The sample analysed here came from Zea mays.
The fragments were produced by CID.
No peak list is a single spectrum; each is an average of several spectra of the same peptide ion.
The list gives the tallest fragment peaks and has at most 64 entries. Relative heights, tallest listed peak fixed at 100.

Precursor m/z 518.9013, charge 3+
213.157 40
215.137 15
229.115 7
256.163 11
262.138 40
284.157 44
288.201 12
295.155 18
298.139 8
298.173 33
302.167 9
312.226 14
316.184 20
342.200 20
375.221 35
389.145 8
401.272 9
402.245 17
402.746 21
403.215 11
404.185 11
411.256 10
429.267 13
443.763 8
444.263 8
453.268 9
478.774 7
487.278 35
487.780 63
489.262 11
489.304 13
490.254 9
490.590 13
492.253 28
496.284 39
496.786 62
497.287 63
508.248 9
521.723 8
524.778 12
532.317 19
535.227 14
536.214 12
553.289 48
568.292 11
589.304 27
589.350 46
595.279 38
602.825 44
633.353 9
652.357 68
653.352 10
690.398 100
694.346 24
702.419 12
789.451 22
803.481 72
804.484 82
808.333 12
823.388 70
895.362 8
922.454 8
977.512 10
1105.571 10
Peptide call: VC[Carbamidomethyl]EFVESDPPGYR
Assignment confidence: high
Alternative assignments: n/a
Formula: C68H99N17O23S
Intensity explained: 6%
Backbone bonds with an ion: 4 of 12
Order not shown by the fragments: V1-E3, V5-D8, P10-R13
Explained peaks:
y5^2: 295.155
b3: 389.145
y4: 492.253
b4: 536.214
y5: 589.304